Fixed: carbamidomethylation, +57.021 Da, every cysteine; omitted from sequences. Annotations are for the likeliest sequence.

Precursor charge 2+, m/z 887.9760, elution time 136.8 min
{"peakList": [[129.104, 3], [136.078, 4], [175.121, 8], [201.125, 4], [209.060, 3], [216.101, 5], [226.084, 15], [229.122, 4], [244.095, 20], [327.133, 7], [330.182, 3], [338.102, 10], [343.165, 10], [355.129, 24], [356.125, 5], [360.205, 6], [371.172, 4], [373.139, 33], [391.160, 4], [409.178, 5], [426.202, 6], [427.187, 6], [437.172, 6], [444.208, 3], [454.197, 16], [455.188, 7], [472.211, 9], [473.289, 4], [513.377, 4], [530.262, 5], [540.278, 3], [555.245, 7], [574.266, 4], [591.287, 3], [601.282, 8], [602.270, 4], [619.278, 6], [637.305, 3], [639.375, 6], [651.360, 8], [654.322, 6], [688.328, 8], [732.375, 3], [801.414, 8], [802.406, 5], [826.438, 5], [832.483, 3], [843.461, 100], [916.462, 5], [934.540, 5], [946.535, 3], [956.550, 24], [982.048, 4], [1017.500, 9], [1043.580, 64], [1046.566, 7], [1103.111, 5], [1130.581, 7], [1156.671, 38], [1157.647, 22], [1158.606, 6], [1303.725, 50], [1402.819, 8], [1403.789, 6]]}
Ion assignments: y7+ = 843.461, y9+ = 1043.580, y11+ = 1303.725, y10+ = 1156.671, b3+ = 373.139, b3-H2O+ = 355.129, y8+ = 956.550, b2+ = 244.095, b4-H2O+ = 454.197, b2-H2O+ = 226.084, int(NEV) = 343.165, b4+ = 472.211, y12+ = 1402.819, y1+ = 175.121, b4-NH3+ = 455.188, y3+ = 360.205, b5+ = 619.278, y7-NH3+ = 826.438, a2+ = 216.101, int(EV) = 229.122, y4+ = 473.289, int(LS) = 201.125, a5+ = 591.287, b6+ = 732.375
Interpretation: ENEVFLSLPCILNAR
Confidence: 0.99
Could also be: -
Monoisotopic mass: 1773.9084 Da | Matched intensity: 67% | Bonds covered: 10 of 14 | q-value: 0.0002 | Protein: L-lactate dehydrogenase B chain (LDHB, P07195) | Protein positions: 285-299 | Species: Homo sapiens | Measured neutral mass: 1773.937 Da | Peptide ends: one end was not made by the enzyme | Order not fixed by the main ion series: E1-N2, P9-I11, N13-A14

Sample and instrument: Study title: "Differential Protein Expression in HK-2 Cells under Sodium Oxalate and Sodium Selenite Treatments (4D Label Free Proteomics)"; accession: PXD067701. Sample from Homo sapiens. Sample conditions: strain: HK-2; material: cells; treatment: sodium oxalate. Protein cleavage by trypsin. The instrument in this experiment was Q Exactive; ions were fragmented by HCD.